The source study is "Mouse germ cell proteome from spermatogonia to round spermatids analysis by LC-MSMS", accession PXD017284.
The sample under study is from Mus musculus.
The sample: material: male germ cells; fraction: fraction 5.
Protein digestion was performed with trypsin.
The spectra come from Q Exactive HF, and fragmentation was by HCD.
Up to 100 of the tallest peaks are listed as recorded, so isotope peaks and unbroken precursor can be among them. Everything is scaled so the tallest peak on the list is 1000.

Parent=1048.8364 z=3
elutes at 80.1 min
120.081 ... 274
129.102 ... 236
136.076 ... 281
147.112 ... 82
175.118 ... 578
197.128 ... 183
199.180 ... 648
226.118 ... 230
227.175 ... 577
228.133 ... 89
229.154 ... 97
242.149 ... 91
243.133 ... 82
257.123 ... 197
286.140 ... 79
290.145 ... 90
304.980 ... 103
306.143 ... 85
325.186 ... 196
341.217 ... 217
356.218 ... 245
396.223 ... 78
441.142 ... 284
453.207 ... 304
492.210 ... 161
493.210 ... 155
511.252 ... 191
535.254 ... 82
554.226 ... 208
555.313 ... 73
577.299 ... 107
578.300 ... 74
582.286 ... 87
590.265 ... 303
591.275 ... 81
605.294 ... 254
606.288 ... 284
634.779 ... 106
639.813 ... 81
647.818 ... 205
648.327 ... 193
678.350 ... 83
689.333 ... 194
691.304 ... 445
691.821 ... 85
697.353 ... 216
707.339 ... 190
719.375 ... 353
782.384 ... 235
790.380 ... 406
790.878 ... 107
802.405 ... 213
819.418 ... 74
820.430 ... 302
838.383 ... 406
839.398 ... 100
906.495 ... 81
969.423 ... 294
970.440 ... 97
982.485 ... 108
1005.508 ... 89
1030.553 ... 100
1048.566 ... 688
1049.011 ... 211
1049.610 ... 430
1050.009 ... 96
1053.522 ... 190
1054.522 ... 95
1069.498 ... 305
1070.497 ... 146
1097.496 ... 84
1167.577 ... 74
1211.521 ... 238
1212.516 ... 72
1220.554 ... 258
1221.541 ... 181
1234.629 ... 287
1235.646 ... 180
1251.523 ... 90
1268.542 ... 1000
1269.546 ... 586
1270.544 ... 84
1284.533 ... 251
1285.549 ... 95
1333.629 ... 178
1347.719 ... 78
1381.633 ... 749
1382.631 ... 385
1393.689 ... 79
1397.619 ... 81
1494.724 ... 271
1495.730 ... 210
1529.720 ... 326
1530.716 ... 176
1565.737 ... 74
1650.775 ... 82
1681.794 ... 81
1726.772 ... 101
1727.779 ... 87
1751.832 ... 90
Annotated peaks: 1268.542 is y10+ | 1381.633 is y11+ | 199.180 is a2+ | 1269.546 is y10+ M+1 | 175.118 is y1+ | 227.175 is b2+ | 691.304 is y5+ | 790.380 is b14++ | 838.383 is y6+ | 1382.631 is y11+ M+1 | 1069.498 is b9+ | 453.207 is y3+ | 590.265 is y4+ | 969.423 is y7+ | 136.076 is Y immonium | 120.081 is F immonium | 1494.724 is y12+ | 356.218 is b3+ | 1211.521 is y9+ | 226.118 is PQ internal | 697.353 is b12++ | 1495.730 is y12+ M+1 | 647.818 is b11++ | 325.186 is PQV internal | 511.252 is PQVAD internal | 1070.497 is b9+ M+1 | 790.878 is b14++ M+1 | 634.779 is y10++ | 1251.523 is y10-NH3+ | 1751.832 is y15+ | 290.145 is y2+ | 228.133 is NL internal | 582.286 is PQVADA internal | 1097.496 is y8+ | 1270.544 is y10+ M+2 | 535.254 is b9++ | 243.133 is LE internal | 1650.775 is b15+ | 1393.689 is b12+ | 286.140 is VAD internal | 396.223 is APQV internal | 1565.737 is y13+ | 1212.516 is y9+ M+1
Leading candidate: LLEMNLM[Oxidation]HAPQVADAILGNQMFTHYDR
Assignment confidence: 0.60
Alternative assignments: LLEM[Oxidation]NLMHAPQVADAILGNQMFTHYDR (0.35)
Observed mass: 3143.487 Da